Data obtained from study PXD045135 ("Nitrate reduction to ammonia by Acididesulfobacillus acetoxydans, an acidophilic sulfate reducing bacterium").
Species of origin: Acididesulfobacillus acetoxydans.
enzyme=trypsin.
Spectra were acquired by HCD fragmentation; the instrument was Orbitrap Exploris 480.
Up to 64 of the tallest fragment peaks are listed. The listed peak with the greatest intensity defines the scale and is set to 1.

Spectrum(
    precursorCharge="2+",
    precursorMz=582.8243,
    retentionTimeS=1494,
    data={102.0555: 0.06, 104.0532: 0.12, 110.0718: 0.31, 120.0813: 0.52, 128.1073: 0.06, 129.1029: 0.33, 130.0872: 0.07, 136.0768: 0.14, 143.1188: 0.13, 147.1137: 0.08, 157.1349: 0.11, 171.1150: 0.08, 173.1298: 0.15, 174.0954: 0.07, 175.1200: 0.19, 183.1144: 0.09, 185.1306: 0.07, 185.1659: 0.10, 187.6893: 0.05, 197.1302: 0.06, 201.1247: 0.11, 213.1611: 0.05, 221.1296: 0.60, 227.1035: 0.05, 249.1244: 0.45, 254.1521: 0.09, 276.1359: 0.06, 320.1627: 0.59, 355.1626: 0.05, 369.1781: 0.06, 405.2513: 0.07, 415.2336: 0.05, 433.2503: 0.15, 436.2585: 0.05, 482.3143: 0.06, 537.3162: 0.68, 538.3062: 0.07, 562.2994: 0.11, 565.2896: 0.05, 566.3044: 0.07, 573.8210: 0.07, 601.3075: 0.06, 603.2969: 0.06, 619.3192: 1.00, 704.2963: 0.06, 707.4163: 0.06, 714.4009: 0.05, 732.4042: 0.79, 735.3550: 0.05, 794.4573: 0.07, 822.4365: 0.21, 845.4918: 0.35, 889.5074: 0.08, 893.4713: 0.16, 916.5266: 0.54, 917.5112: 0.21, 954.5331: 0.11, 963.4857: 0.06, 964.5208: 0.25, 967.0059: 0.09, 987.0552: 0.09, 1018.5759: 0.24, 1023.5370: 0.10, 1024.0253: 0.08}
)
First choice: TFALLGSTQAR (confidence 99%)
PTMs: none | Chemical formula: C51H85N15O16 | Mass error: +3.6 ppm | Share of listed intensity explained: 53% | Bond coverage: 6 of 10 | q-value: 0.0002 | Protein: Hydantoin utilization protein B (DEACI_1482, A0A8S0W7J1) | Protein's organism: Acididesulfobacillus acetoxydans | Neutral mass: 1163.634 Da
Peak labels:
m/z 619.32: y(6)
m/z 732.40: y(7)
m/z 221.13: a(2)
m/z 320.16: b(3)
m/z 916.53: y(9)
m/z 120.08: immonium F
m/z 249.12: b(2)
m/z 845.49: y(8)
m/z 175.12: y(1)
m/z 433.25: b(4)
m/z 143.12: internal LG-CO
m/z 157.13: internal AL-CO
m/z 562.30: y(5)
m/z 171.12: internal LG
m/z 405.25: a(4)
m/z 185.13: internal AL
m/z 573.82: parent-H2O²⁺
m/z 601.31: y(6)-H2O
m/z 415.23: b(4)-H2O